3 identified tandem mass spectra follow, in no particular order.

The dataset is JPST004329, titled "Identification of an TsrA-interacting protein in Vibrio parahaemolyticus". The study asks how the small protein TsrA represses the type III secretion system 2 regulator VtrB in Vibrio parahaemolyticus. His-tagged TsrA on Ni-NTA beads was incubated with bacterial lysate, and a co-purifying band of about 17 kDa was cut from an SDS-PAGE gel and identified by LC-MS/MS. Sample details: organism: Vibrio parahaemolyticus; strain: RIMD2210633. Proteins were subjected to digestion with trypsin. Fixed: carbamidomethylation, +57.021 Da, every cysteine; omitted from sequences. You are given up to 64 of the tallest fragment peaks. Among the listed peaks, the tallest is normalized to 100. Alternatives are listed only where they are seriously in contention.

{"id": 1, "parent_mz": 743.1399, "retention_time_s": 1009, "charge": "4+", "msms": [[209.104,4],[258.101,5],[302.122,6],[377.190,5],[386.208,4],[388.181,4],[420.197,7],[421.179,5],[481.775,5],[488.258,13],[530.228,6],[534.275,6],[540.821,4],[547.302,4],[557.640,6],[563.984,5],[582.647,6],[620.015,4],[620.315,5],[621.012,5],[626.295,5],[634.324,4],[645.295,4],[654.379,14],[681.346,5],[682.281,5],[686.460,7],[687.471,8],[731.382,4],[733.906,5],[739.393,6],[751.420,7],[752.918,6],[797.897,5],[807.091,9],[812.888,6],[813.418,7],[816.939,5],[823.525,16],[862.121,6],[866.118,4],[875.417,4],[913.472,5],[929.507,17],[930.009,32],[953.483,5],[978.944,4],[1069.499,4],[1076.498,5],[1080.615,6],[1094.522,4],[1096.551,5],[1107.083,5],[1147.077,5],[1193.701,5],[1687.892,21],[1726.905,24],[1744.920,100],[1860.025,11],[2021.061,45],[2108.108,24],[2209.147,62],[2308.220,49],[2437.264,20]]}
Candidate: LTNGFEVTSYIGGEGHNLQEHSVVLIR 0.99
Error: +8.8 ppm | Measured neutral mass: 2968.530 Da | Order not shown by the fragments: L1-G4, G13-E14, G15-H16, Q19-E20, S22-R27
Ions assigned:
686.460: y6
823.525: y7 +H
1080.615: y9 +QE
540.821: y9 2+
1193.701: y10 +L
654.379: y11 2+ +N
751.420: y13 2+ +GH
1687.892: y15 +GE
1744.920: y16 +G
929.507: y17 2+ +I
620.015: y17 3+
2021.061: y18 +Y
2108.108: y19 +S
2209.147: y20 +T
2308.220: y21 +V
2437.264: y22 +E
862.121: y23 3+ +F
386.208: b4
1726.905: y16-H2O
1096.551: y20-NH3 2+
645.295: b6-NH3
1094.522: b10-H2O
930.009: y17 2+ isotope

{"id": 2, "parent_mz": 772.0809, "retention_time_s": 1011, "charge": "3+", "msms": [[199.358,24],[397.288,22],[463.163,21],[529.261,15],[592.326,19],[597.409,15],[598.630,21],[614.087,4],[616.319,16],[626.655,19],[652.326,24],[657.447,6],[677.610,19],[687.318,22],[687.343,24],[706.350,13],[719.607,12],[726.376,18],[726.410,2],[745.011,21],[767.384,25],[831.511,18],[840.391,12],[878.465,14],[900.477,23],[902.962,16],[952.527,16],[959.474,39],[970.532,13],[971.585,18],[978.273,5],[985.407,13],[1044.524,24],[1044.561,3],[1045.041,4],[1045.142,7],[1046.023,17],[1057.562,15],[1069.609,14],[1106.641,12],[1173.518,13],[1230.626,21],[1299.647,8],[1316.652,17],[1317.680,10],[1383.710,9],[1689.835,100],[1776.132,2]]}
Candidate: IIGIDLGTTNSCVAVLDGDKPR 0.90
Error: +9.1 ppm | Measured neutral mass: 2313.221 Da | Order not shown by the fragments: G3-I4, D5-L6, G7-N10, S11-C12, A14-L16, D17-R22
Ions assigned:
687.343: y6
970.532: y9 +AVL
1069.609: y10 +V
1316.652: y12 +SC
1689.835: y16
959.474: y18 2+ +DL
1044.524: y20 2+ +GI
397.288: b4
952.527: y9-H2O
1299.647: y12-NH3
463.163: internal TNSC

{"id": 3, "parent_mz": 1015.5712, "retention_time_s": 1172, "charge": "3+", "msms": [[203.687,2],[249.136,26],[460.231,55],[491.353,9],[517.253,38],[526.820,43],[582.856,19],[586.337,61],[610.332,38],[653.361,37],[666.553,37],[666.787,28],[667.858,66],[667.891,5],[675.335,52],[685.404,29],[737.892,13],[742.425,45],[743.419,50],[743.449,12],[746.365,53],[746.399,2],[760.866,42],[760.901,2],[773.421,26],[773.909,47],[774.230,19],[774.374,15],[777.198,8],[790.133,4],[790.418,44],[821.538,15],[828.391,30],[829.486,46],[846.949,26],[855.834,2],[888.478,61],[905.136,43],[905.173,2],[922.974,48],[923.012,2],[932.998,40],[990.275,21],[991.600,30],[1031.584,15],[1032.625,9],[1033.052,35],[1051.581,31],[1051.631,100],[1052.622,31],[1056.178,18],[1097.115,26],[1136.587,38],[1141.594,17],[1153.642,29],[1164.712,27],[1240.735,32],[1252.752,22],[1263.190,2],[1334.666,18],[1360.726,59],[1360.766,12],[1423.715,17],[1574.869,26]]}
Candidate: VIIAGAGGAAHLPGM[Oxidation]AAAFTSLPVLGVPVQSR 0.85; else none of these 0.15
Error: +9.1 ppm | Measured neutral mass: 3043.692 Da | Order not shown by the fragments: V1-L12, P13-A17, T20-S21, P23-L25, P28-R32
Ions assigned:
586.337: y5
685.404: y6 +V
742.425: y7 +G
1051.631: y10 +PVL
1164.712: y11 +L
582.856: y11 2+
1031.584: b12
737.892: b17 2+
773.421: b18 2+ +A
846.949: b19 2+ +F
667.891: y13-H2O 2+
888.478: b20-H2O 2+